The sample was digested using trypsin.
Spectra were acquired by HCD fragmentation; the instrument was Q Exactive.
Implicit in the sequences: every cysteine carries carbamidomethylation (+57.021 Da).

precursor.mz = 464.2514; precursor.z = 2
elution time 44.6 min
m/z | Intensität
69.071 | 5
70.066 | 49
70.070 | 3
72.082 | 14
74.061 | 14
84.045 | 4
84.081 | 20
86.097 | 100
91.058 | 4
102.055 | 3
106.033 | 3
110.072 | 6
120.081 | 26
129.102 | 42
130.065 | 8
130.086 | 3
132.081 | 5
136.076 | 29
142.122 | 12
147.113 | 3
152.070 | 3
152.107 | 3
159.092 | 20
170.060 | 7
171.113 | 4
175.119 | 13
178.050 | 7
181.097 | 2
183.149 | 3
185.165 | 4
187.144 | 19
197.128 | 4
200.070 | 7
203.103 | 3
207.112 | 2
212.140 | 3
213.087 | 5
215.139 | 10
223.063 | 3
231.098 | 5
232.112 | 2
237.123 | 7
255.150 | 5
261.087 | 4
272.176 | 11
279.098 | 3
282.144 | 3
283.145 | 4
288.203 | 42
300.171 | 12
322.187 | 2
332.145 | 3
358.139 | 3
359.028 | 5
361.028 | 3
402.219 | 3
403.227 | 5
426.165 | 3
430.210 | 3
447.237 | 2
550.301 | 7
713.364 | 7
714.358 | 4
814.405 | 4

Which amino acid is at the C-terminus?
It is arginine (R).

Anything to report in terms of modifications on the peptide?
No modifications to list.

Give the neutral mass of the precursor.
The neutral mass is 926.488 Da, from (m/z − 1.00728) × 2.

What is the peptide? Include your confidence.
ITYFDLR - secure, 99%

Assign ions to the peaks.
86.10,L/I immonium
288.20,y2
136.08,Y immonium
120.08,F immonium
187.14,a2
74.06,T immonium
175.12,y1
215.14,b2
550.30,y4
713.36,y5
403.23,y3
814.41,y6
197.13,b2-18
426.17,internal-YFD

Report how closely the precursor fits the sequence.
Theoretical m/z 464.2504; mass error +2.2 ppm.

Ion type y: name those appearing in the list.
y1, y2, y3, y4, y5 and y6.

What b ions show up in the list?
b2.